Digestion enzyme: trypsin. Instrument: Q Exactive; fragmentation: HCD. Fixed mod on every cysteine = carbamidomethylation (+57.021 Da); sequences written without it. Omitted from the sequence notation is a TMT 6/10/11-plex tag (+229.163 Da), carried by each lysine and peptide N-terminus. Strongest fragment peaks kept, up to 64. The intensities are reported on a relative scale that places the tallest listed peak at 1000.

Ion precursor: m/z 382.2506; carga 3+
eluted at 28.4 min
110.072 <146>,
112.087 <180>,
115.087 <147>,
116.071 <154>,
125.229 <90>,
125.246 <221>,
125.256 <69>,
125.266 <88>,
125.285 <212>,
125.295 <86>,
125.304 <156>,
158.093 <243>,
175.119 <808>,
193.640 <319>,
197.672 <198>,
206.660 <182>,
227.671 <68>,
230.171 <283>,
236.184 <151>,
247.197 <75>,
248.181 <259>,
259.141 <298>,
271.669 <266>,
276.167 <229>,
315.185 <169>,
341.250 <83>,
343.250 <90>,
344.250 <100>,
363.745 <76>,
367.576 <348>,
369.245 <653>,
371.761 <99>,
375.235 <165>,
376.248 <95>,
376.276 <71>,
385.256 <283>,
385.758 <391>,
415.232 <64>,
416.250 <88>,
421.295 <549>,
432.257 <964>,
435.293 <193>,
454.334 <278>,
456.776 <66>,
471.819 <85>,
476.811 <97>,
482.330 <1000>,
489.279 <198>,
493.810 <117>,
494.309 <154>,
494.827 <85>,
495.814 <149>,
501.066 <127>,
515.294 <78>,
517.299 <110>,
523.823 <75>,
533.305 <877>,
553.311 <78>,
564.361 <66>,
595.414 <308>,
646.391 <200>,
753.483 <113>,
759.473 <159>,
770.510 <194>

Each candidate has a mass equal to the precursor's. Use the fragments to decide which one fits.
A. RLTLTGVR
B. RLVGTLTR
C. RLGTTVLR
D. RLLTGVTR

D, which is RLLTGVTR.

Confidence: secure
Explained peaks:
mz,ion
112.087,imm. R-NH3
158.093,y1-NH3
175.119,y1
193.640,b1^2
230.171,tag ion
259.141,y2-NH3
276.167,y2
315.185,y6-NH3^2
375.235,y3
376.248,parent-H2O^3
385.758,b5^2
415.232,y4-NH3
432.257,y4
435.293,b6^2
476.811,b7-H2O^2
482.330,b2-NH3
515.294,y5-H2O
533.305,y5
595.414,b3-NH3
646.391,y6
753.483,b5-NH3
759.473,y7
770.510,b5